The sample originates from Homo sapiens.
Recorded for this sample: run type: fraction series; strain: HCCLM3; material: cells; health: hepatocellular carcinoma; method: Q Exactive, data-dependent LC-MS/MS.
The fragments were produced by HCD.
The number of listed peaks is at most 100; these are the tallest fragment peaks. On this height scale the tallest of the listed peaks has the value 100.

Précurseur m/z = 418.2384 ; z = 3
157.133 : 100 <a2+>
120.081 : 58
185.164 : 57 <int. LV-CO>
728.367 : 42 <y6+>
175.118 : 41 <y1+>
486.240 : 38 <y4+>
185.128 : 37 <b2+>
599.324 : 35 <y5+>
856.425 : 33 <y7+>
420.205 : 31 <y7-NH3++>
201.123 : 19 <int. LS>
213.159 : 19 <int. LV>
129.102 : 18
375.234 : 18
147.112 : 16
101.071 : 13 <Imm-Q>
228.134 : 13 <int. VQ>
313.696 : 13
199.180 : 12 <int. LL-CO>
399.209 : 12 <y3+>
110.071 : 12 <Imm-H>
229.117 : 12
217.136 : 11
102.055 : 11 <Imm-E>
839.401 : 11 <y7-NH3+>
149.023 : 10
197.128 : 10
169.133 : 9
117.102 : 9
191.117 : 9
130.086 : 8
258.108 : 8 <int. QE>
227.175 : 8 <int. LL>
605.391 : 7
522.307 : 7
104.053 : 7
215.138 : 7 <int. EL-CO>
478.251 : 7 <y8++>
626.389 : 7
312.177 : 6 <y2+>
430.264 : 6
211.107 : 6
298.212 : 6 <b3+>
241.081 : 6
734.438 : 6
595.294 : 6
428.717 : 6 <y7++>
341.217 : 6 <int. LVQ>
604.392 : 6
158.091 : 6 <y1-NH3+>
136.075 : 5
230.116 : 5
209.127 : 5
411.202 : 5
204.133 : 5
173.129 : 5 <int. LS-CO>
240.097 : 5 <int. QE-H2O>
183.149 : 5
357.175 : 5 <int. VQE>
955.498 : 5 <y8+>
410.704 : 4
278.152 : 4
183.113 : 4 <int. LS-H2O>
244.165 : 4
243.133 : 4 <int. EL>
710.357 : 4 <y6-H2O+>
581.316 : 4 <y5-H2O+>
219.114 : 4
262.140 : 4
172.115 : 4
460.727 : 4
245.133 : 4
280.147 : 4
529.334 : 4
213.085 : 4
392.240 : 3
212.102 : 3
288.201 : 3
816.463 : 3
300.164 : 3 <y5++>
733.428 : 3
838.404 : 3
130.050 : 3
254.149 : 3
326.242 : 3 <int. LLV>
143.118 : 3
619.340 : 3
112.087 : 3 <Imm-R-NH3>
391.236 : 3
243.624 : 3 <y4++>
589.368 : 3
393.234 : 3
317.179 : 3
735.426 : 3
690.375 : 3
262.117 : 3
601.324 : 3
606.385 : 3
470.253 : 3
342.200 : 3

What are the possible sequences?
ALLVQELSSHR
Probability correct: 0.99

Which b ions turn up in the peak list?
b2 and b3.

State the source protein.
Steroid receptor RNA activator 1 (SRA1, Q9HD15), residues 150 to 160.

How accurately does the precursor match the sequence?
The mass error is -0.1 ppm, as the calculated m/z is 418.2385.